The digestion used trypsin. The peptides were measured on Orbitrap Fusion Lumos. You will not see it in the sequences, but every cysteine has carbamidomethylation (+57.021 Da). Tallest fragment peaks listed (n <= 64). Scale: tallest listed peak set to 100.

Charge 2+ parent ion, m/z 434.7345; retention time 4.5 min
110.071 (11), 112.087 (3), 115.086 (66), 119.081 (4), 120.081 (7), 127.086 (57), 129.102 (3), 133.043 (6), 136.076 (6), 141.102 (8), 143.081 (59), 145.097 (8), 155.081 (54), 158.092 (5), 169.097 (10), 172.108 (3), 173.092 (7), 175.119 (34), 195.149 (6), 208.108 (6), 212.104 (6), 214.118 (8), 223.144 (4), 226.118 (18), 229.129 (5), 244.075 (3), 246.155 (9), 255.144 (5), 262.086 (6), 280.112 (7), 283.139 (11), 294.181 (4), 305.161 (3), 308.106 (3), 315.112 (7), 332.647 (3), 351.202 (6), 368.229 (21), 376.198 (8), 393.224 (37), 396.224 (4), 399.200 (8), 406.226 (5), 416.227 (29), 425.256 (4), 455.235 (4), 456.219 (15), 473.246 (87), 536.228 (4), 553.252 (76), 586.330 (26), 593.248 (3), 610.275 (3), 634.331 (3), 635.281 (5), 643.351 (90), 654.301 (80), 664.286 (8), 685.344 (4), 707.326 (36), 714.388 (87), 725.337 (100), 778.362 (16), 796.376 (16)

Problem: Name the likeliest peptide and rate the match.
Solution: {"GPAGLGPGSR": "99%"}

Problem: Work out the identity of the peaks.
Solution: 112.087 R-NH3 immonium | 127.086 a2 | 141.102 internal PA-CO | 155.081 b2 | 158.092 y1-NH3 | 169.097 internal PA | 175.119 y1 | 208.108 b3-H2O | 212.104 internal GPG | 226.118 b3 | 255.144 a4 | 283.139 b4 | 368.229 a5 | 396.224 b5 | 399.200 y4-NH3 | 406.226 y9²⁺ | 416.227 y4 | 455.235 y5-H2O | 456.219 y5-NH3 | 473.246 y5 | 586.330 y6 | 643.351 y7 | 714.388 y8
Probably co-isolated: AAATCFAR, 2+, precursor 434.21. Ions: 143.081 b2 | 214.118 b3 | 246.155 y2 | 393.224 y3 | 553.252 y4 | 654.301 y5 | 725.337 y6 | 796.376 y7